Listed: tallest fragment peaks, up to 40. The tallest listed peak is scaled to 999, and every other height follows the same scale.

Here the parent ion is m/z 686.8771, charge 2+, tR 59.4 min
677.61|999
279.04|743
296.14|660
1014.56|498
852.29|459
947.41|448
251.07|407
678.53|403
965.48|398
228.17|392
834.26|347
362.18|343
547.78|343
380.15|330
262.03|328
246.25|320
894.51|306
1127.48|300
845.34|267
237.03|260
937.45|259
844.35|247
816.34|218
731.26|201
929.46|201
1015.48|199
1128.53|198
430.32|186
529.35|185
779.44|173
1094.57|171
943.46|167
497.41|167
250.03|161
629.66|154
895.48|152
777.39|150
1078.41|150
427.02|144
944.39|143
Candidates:
* DYTVDHIVAIVK [firm]
Molecular formula: C63H101N15O19
Monoisotopic mass: 1371.7398 Da
Share of listed intensity explained: 61%
Backbone bonds with an ion: 10 of 11
Ions assigned:
| m/z | ion |
|---|---|
| 228.17 | y2-H2O |
| 246.25 | y2 |
| 251.07 | a2 |
| 279.04 | b2 |
| 362.18 | b3-H2O |
| 380.15 | b3 |
| 430.32 | y4 |
| 497.41 | y9^2+ |
| 529.35 | y5 |
| 547.78 | y10^2+ |
| 629.66 | y11^2+ |
| 677.61 | parent-H2O^2+ |
| 731.26 | b6 |
| 779.44 | y7 |
| 816.34 | a7 |
| 844.35 | b7 |
| 894.51 | y8 |
| 895.48 | y8 isotope |
| 943.46 | b8 |
| 1014.56 | b9 |
| 1015.48 | b9 isotope |
| 1094.57 | y10 |
| 1127.48 | b10 |
| 1128.53 | b10 isotope |

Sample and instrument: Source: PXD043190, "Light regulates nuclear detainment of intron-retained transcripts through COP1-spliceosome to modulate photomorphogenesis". Sample origin: Arabidopsis thaliana. Conditions of this sample: genotype: DCS6 overexpression (YFP tag); treatment: immunoprecipitation bait DCS6 (YFP tag). Proteolytic enzyme: trypsin. Precursors were fragmented using HCD; instrument: Orbitrap Fusion. MS2 resolution: low (0.5 m/z tolerance).